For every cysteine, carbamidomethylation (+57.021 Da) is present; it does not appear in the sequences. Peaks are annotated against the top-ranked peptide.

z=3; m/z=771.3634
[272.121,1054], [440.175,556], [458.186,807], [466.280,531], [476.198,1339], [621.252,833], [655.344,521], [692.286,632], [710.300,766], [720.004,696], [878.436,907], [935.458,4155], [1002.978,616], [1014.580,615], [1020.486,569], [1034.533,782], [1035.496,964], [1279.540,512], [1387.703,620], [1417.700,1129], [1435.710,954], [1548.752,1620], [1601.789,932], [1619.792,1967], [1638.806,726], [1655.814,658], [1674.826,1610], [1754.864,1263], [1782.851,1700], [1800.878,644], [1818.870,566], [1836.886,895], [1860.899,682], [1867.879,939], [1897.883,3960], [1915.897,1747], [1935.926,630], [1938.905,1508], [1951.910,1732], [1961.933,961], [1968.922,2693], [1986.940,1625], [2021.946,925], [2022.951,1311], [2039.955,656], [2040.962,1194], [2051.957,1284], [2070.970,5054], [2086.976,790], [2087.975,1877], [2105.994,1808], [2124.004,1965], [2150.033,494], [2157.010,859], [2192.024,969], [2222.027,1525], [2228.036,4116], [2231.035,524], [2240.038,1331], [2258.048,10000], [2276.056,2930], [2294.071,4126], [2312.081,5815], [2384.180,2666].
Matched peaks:
y3	466.280
y7	878.436
y8	935.458
y9	1034.533
y14	1836.886
y15	1951.910
y16	2022.951
y17	2124.004
b5	476.198
b7	710.300
y13-H2O	1655.814
y14-H2O	1818.870
y16-H2O++	1002.978
y17-H2O	2105.994
b3-H2O	272.121
b5-H2O	458.186
b6-H2O	621.252
b7-H2O	692.286
precursor	2312.081
Proposed sequence: TSTADYAMFK(hex)VGPEADKYR (confidence 0.70)

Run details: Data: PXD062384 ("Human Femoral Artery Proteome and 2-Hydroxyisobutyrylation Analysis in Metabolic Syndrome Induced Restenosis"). The sample was sourced from Homo sapiens. Digestion: trypsin. The mass spectrometer was timsTOF Pro. Peaks come from MaxQuant's processed lists, in which most multiply charged fragments are given as 1+.